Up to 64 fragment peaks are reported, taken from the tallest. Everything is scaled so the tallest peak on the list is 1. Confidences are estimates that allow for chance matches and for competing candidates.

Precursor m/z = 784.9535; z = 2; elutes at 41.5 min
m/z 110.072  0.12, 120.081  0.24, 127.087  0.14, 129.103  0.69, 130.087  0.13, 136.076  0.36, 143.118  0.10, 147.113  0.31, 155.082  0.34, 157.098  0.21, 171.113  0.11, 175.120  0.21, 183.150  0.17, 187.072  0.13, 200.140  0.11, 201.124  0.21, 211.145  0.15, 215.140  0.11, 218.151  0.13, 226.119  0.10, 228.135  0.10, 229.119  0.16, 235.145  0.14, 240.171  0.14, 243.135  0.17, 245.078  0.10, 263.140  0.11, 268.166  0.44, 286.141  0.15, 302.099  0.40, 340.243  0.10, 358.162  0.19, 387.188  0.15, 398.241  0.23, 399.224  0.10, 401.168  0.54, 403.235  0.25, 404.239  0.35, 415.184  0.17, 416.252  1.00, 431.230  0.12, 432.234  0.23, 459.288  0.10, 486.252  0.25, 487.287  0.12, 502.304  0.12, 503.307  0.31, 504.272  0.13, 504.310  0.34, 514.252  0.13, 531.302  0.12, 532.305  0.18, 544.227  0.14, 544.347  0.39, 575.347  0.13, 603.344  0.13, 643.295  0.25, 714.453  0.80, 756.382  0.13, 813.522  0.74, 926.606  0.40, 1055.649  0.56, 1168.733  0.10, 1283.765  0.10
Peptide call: no peptide assigned

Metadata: The peptides come from proteins digested with trypsin. How were the spectra acquired? On Q Exactive HF, using HCD.